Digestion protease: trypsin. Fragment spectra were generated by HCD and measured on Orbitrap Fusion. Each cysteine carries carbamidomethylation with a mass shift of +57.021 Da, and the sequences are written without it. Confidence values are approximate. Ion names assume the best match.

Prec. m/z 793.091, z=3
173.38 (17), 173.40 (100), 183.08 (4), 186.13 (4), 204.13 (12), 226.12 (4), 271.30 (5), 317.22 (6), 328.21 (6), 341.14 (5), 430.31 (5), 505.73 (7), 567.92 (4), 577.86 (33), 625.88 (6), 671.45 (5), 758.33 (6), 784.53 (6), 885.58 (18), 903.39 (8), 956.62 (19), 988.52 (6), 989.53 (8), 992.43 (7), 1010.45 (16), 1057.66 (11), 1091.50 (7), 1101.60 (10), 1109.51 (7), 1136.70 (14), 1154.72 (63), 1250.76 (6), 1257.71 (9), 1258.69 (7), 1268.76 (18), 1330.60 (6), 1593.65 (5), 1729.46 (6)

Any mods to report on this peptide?
Modifications to report: none.

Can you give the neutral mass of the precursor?
2376.251 Da; that is (m/z − 1.00728) times 3.

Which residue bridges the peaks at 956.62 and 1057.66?
The separation is 101.04, consistent with threonine (T) at residue mass 101.05.

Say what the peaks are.
y2 = 204.13 | y3 = 317.22 | y4 = 430.31 | y6 = 671.45 | y7 = 784.53 | y8 = 885.58 | y9 = 956.62 | y10 = 1057.66 | y11 = 1154.72 | y11++ = 577.86 | y12 = 1268.76 | b10 = 1010.45 | b11 = 1109.51 | y2-H2O = 186.13 | y11-H2O = 1136.70 | y12-H2O = 1250.76 | y12-H2O++ = 625.88 | b2-H2O = 183.08 | b4-H2O = 341.14 | b8-H2O = 758.33 | b10-H2O = 992.43 | b11-H2O = 1091.50

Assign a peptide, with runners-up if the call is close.
EAASSTQTYAVNPTATLQLLLGK
ID confidence: 99%

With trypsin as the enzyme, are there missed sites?
None present.

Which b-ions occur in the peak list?
b10 and b11.

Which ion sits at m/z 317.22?
The peak at m/z 317.22 comes from y3, that is, the last 3 residues (LGK), charge 1+.